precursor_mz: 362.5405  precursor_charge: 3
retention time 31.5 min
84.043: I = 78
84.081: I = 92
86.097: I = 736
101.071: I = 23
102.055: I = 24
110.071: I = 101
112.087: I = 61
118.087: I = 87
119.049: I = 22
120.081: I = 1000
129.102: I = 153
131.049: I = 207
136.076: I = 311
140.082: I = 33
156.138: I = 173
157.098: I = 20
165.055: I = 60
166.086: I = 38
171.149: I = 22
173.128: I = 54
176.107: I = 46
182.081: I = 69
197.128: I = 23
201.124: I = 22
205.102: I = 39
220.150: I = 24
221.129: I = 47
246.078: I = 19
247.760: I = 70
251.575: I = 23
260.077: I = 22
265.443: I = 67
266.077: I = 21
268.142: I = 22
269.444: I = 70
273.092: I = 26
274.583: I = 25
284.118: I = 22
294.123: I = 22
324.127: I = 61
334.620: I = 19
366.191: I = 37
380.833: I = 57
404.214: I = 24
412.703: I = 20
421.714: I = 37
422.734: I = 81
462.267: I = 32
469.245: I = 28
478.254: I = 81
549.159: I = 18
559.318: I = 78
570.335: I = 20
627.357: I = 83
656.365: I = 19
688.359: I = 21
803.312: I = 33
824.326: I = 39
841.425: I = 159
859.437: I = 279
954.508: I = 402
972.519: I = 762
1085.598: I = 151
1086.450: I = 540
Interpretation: IQREPSSRL
Estimated probability: 99%
Modified residues: none | Elemental formula: C45H80N16O15 | Explained intensity: 36% | Cleavages seen: 6 of 8 | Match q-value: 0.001 | Source protein: E3 ubiquitin-protein ligase NEDD4-like (NEDD4L, Q96PU5) | Location: 330-338
Peak labels:
- 84.04: imm. E-H2O
- 86.10: imm. L/I
- 101.07: imm. Q
- 102.06: imm. E
- 112.09: imm. R-NH3
- 422.73: y(7) 2+
- 462.27: y(4)
- 469.25: b(8)-NH3 2+
- 478.25: y(8)-NH3 2+
- 559.32: y(5)
- 688.36: y(6)
- 954.51: b(8)
- 972.52: y(8)
- 1085.60: p

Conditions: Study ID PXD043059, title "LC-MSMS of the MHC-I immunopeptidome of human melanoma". The sample under study is from Homo sapiens. Recorded for this sample: extract: MHC class I immunoprecipitated peptides. Was there a digestion step? No, the peptides were measured without protease treatment. Spectra were acquired on orbitrap.